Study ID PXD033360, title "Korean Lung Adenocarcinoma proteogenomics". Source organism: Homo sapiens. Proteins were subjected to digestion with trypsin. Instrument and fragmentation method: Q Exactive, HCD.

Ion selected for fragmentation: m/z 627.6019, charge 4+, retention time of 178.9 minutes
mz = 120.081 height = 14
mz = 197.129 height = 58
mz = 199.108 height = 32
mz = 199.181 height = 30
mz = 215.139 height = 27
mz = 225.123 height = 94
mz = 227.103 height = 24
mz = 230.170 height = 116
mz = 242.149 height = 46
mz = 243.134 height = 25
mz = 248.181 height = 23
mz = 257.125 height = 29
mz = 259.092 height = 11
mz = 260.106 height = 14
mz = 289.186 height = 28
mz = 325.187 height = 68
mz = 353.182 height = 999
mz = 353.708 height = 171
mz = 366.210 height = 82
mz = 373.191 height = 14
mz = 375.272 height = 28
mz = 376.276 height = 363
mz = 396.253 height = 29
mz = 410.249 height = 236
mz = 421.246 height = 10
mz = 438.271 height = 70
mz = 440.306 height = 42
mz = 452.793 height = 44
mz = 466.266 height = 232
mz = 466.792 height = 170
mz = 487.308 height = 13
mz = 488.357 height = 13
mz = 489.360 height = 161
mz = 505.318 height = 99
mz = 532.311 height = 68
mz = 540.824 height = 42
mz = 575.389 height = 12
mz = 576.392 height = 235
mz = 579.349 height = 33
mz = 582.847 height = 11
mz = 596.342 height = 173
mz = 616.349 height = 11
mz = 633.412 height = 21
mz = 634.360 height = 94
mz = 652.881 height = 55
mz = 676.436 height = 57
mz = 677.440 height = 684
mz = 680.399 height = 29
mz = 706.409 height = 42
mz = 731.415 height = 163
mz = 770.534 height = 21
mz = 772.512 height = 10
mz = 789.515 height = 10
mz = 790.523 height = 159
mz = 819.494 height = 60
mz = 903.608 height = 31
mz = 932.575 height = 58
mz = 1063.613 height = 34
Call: (+229.16)-PLHELIMQLLEETPEEK(+229.16)
Confidence: almost certain
Formula: C107[13C]8H189N23[15N]2O34S | Monoisotopic mass: 2506.3759 Da | Mass error: +1.1 ppm | Backbone bonds with an ion: 12 of 16 | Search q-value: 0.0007 | From protein: Platelet-activating factor acetylhydrolase IB subunit alpha2 (PAFAH1B2, P68402) | Order not fixed by the main ion series: P1-L2, L10-T13
What each peak is:
  376.276 y1
  505.318 y2
  634.360 y3
  731.415 y4
  366.210 y4^2+
  440.306 b2
  289.186 b3^2+
  706.409 b4
  353.708 b4^2+
  819.494 b5
  410.249 b5^2+
  932.575 b6
  466.792 b6^2+
  1063.613 b7
  532.311 b7^2+
  596.342 b8^2+
  652.881 b9^2+
  487.308 y2-18
  616.349 y3-18
  373.191 internal IMQ
  230.170 cleaved tag